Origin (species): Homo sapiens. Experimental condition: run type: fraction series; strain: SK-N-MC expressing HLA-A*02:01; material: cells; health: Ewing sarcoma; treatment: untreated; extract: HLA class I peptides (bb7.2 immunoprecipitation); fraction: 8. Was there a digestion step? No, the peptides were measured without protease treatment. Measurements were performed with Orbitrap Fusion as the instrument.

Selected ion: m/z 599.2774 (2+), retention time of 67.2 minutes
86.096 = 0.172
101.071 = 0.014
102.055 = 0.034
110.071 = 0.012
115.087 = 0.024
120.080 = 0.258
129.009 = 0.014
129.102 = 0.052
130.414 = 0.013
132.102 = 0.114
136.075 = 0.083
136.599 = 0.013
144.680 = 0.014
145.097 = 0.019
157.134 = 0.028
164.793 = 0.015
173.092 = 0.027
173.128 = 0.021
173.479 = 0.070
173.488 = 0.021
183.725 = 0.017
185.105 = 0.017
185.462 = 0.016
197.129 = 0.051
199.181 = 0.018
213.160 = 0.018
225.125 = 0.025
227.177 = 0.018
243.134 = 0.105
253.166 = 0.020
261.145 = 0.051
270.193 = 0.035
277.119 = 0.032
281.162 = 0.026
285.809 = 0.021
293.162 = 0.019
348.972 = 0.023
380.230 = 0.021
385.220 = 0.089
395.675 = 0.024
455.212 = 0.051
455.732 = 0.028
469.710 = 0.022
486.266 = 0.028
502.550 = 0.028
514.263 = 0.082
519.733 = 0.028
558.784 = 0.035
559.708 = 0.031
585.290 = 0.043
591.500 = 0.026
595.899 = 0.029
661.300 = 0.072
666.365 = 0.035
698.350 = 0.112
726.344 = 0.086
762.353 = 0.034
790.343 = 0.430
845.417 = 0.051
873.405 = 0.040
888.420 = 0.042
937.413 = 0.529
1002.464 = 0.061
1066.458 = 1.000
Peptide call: RIDEM(ox)EFEI
Chance of being right: 99%
Modified residues: oxidation on M5 | Formula: C51H80N12O19S | Precursor error: +1.6 ppm | Source protein: Kinesin-like protein KIF27 (KIF27, Q86VH2) | Position in protein: 355-363 | Species: Homo sapiens | Precursor neutral mass: 1196.540 Da
Fragment matches: 1066.458 = b8, 937.413 = b7, 790.343 = b6, 120.080 = F immonium, 86.096 = L/I immonium, 132.102 = y1, 243.134 = y2-H2O, 385.220 = b3, 726.344 = b6-CH4SO, 514.263 = b4, 661.300 = b5, 261.145 = y2, 270.193 = b2, 102.055 = E immonium, 277.119 = internal EF, 486.266 = a4, 395.675 = b6(2+), 253.166 = b2-NH3